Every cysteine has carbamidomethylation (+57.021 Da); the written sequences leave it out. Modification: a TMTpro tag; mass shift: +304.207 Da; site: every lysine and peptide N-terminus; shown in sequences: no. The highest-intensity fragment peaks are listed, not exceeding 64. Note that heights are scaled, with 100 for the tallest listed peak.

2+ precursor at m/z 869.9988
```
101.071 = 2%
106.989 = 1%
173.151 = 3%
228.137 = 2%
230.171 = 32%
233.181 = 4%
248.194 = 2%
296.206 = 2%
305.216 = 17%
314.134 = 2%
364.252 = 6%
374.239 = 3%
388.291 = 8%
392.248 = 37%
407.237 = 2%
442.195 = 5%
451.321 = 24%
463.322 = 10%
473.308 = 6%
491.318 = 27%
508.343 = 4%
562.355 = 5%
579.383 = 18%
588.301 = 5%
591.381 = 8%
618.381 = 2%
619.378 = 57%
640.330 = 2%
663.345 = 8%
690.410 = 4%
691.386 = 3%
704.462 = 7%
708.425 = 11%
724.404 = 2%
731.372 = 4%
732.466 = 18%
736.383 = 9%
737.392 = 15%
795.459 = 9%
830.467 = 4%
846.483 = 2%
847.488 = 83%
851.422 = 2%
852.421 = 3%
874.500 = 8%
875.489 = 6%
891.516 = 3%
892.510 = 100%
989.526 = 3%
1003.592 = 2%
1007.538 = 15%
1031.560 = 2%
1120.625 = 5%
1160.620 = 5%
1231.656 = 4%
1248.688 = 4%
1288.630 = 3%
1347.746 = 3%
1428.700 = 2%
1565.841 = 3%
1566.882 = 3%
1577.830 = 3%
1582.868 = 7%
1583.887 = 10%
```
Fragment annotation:
y(1) +K 451.321
y(2) +Q 579.383
y(3) +E 708.425
y(4) +S 795.459
y(5) +P 892.510
y(6) +D 1007.538
y(7) +I 1120.625
y(8) +Q 1248.688
y(9) +V 1347.746
b(1) +S 392.248
b(2) +V 491.318
b(3) +Q 619.378
b(4) +I 732.466
b(5) +D 847.488
b(8) +PSE 1160.620
y(2)-NH3 562.355
y(3)-H2O 690.410
y(5)-H2O 874.500
y(5)-NH3 875.489
y(6)-H2O 989.526
y(8)-NH3 1231.656
b(2)-H2O 473.308
b(5)-NH3 830.467
a(1) 364.252
a(2) 463.322
a(3) 591.381
a(4) 704.462
VQ internal 228.137
PSE internal 314.134
PSEQ internal 442.195
Q immonium 101.071
cleaved tag 305.216
Match: SVQIDPSEQK (prob. 99%)
Modifications: only the fixed ones; Chemical formula: C63[13C]14H129N15[15N]4O25; Matched intensity: 77%; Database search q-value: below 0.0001; Neutral mass: 1737.983 Da; Residues whose order the peaks leave open: none

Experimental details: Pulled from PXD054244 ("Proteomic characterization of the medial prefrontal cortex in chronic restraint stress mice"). The material is from Mus musculus. Experimental condition: material: medial prefrontal cortex. Digestion enzyme: trypsin. Acquisition was done on Orbitrap Fusion Lumos.